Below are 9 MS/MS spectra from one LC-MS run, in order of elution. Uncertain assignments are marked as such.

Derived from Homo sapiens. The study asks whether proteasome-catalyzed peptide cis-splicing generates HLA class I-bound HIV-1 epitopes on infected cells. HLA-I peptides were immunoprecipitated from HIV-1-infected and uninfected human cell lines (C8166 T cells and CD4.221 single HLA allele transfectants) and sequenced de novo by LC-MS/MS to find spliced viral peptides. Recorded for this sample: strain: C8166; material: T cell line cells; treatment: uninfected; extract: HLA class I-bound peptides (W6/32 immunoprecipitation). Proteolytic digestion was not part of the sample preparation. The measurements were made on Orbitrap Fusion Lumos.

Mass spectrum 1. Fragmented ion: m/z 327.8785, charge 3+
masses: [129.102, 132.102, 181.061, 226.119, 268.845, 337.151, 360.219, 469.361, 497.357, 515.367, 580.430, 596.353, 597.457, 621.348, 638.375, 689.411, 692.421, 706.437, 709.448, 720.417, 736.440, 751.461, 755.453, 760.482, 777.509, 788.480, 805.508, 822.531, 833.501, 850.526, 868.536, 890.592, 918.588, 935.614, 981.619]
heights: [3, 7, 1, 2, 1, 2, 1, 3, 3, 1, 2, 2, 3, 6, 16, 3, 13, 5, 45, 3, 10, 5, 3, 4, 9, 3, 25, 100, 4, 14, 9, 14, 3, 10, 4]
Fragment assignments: 132.102 y1 +L; 638.375 b5; 850.526 b7 +VL; 337.151 b3-NH3; 621.348 b5-NH3; 720.417 b6-NH3; 360.219 b6-H2O++; 833.501 b7-NH3; 822.531 a7; 981.619 prec
Top hit: [Gln->pyro-Glu]-QNKKRVLL
P(correct): 80%
Alternative assignments: LPRDRLVL 5%
Different peptides fit this precursor.

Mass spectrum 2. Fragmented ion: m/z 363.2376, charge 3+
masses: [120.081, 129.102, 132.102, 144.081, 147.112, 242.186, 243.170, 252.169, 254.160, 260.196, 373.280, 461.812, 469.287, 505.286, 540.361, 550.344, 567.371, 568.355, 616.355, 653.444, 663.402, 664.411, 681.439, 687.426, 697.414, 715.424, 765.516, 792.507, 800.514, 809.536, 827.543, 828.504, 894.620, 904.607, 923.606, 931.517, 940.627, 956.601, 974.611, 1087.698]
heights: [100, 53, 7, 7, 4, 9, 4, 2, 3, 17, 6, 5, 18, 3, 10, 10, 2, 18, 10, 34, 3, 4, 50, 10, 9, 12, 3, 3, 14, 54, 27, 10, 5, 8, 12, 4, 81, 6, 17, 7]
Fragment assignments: 132.102 y1 +L; 260.196 y2 +K; 373.280 y3 +L; 940.627 y8; 616.355 b5; 715.424 b6 +V; 828.504 b7 +L; 956.601 b8 +K; 242.186 y2-H2O; 243.170 y2-NH3; 923.606 y8-NH3; 461.812 y8-H2O++; 697.414 b6-H2O; 687.426 a6; 800.514 a7; 1087.698 prec; 254.160 int(PR); 469.287 int(PRSK); 568.355 int(PRSKV); 681.439 int(PRSKVL); 120.081 imm F
Top hit: FPRSKVLKL
P(correct): 99%
Molecular formula: C52H90N14O11
Bond coverage: 5 of 8

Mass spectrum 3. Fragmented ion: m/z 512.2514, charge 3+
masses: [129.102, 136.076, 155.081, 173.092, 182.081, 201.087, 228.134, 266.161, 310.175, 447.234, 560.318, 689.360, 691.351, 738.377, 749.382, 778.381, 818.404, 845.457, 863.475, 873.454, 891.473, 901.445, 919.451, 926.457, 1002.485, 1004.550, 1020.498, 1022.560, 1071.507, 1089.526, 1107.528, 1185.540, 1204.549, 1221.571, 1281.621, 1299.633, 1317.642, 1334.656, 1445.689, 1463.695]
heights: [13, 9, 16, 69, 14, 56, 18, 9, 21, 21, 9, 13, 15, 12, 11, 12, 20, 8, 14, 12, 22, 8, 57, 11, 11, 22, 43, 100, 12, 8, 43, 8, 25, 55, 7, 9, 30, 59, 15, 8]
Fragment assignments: 182.081 y1 +Y; 310.175 y2 +K; 447.234 y3 +H; 560.318 y4 +L; 689.360 y5 +E; 818.404 y6 +E; 919.451 y7 +T; 1020.498 y8 +T; 1107.528 y9 +S; 1221.571 y10 +N; 1334.656 y11 +L; 1463.695 y12 +E; 201.087 b2 +AE; 901.445 y7-H2O; 1002.485 y8-H2O; 1089.526 y9-H2O; 1204.549 y10-NH3; 1445.689 y12-H2O; 173.092 a2; 228.134 int(LN); 266.161 int(HK); 136.076 imm Y
Top hit: AELNSTTEELHKY
P(correct): 99%
Molecular formula: C66H103N17O25
Bond coverage: 12 of 12

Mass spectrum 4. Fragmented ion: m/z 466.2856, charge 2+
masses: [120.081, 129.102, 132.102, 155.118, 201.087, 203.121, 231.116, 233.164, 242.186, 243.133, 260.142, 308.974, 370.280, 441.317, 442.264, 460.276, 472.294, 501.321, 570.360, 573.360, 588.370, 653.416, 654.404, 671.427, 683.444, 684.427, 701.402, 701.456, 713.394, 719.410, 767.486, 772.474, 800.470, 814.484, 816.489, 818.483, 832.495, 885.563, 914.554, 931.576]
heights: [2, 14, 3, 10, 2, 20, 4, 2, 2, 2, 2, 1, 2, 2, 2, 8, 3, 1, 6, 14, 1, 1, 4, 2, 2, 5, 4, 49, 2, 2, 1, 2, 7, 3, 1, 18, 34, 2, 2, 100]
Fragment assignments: 132.102 y1 +I; 460.276 y4 +KAE; 573.360 y5 +I; 701.456 y6 +K; 832.495 y7 +M; 231.116 b2 +VM; 472.294 b4 +KI; 671.427 b6 +KA; 800.470 b7 +E; 243.133 y2-H2O; 442.264 y4-H2O; 683.444 y6-H2O; 684.427 y6-NH3; 814.484 y7-H2O; 653.416 b6-H2O; 654.404 b6-NH3; 203.121 a2; 772.474 a7; 201.087 int(AE); 242.186 int(KI); 260.142 int(MK); 370.280 int(KIK); 441.317 int(KIKA); 501.321 int(MKIK)
Top hit: VMKIKAEI
P(correct): 99%
Molecular formula: C42H78N10O11S
Bond coverage: 6 of 7

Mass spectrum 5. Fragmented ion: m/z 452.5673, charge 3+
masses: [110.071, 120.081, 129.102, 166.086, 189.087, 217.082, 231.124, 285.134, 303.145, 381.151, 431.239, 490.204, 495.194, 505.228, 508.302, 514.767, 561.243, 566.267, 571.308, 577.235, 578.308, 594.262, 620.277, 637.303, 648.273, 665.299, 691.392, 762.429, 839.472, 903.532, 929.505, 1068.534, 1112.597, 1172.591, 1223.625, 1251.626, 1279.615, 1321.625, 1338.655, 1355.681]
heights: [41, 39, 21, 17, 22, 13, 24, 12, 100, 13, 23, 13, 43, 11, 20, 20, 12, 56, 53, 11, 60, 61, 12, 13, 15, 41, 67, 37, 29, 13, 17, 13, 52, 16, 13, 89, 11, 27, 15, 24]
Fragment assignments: 166.086 y1 +F; 303.145 y2 +H; 431.239 y3 +K; 578.308 y4 +F; 691.392 y5 +L; 762.429 y6 +A; 1112.597 y9 +HNV; 381.151 b3 +NEH; 495.194 b4 +N; 594.262 b5 +V; 665.299 b6 +A; 285.134 y2-H2O; 1223.625 y10-H2O; 577.235 b5-NH3; 648.273 b6-NH3; 1172.591 b10-H2O; 566.267 a5; 637.303 a6; 1355.681 prec; 110.071 imm H; 120.081 imm F
Top hit: NEHNVALFKHF
P(correct): 99%
Molecular formula: C63H90N18O16
Bond coverage: 9 of 10

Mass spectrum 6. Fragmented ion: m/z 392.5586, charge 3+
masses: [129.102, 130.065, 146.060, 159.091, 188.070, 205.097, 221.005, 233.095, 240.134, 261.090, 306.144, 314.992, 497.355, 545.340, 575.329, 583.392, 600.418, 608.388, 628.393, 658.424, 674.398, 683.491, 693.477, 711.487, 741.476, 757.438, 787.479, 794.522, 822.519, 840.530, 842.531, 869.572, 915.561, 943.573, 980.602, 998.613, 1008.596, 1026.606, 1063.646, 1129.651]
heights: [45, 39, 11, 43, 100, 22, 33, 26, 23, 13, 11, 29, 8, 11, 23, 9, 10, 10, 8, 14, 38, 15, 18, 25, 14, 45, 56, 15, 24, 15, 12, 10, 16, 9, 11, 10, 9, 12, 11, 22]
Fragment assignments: 205.097 y1 +W; 306.144 y2 +T; 575.329 y4 +RI; 674.398 y5 +V; 787.479 y6 +I; 261.090 b2 +ME; 757.438 b6; 1026.606 y8-H2O; 233.095 a2; 497.355 int(KIVR); 159.091 imm W
Top hit: MEKIVRITW
P(correct): 99%
Molecular formula: C54H90N14O13S
Bond coverage: 7 of 8

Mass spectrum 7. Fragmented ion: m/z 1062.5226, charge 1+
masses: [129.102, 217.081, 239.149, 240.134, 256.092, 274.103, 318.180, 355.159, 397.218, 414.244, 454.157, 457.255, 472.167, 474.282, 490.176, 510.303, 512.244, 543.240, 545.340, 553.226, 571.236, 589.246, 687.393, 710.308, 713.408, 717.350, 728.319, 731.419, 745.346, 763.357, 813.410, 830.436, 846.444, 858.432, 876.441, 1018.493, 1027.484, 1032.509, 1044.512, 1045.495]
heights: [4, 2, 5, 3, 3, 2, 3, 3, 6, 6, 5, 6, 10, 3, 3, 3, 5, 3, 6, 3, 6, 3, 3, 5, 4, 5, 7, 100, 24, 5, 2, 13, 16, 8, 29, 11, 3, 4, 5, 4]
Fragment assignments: 318.180 y2 +IW; 474.282 y3 +R; 731.419 y6 +GTV; 846.444 y7 +D; 217.081 b2 +SE; 490.176 b5 +DGT; 589.246 b6 +V; 745.346 b7 +R; 858.432 b8 +I; 713.408 y6-H2O; 472.167 b5-H2O; 571.236 b6-H2O; 728.319 b7-NH3; 717.350 a7; 830.436 a8; 1044.512 prec-H2O; 1045.495 prec-NH3; 256.092 int(DGT-H2O); 274.103 int(DGT); 414.244 int(GTVR)
Top hit: SEDGTVRIW
P(correct): 70%
Alternative assignments: SEDGTVRLW 30%
Mass alone cannot separate the I and L versions.

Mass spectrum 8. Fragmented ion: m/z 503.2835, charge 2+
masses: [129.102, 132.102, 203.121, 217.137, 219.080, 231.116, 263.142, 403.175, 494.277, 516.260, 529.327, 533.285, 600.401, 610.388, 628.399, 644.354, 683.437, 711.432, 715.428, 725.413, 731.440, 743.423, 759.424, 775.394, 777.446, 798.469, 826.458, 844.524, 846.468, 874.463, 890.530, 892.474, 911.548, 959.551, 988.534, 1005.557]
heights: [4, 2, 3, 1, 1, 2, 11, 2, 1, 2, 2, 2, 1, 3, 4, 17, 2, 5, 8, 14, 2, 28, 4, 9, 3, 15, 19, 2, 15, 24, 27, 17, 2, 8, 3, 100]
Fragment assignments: 132.102 y1 +I; 263.142 y2 +M; 890.530 y7; 403.175 b3 +DMR; 516.260 b4 +I; 644.354 b5 +K; 743.423 b6 +V; 874.463 b7 +M; 725.413 b6-H2O; 219.080 a2; 715.428 a6; 846.468 a7; 494.277 prec-H2O++; 1005.557 prec; 529.327 int(MRIK)
Top hit: DMRIKVMI
P(correct): 99%
Molecular formula: C43H80N12O11S2
Bond coverage: 6 of 7

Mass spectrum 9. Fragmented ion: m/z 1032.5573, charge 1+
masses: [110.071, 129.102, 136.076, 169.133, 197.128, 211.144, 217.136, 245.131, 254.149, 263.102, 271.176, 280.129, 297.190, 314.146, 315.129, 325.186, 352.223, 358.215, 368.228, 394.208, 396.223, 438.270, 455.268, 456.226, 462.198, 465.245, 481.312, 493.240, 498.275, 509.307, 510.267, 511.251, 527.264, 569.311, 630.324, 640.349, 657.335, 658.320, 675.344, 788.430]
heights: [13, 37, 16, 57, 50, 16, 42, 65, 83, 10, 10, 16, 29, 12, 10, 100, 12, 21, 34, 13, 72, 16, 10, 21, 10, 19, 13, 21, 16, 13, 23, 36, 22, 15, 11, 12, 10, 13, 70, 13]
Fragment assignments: 280.129 y2 +NF; 675.344 y7; 788.430 y8 +L; 245.131 b2 +MI; 358.215 b3 +L; 455.268 b4 +P; 462.198 y5-NH3; 658.320 y7-NH3; 217.136 a2; 254.149 int(PVG); 314.146 int(GAAN); 325.186 int(PVGA); 396.223 int(PVGAA); 510.267 int(PVGAAN)
Top hit: MILPVGAANF
P(correct): 90%
Molecular formula: C48H77N11O12S
Bond coverage: 4 of 9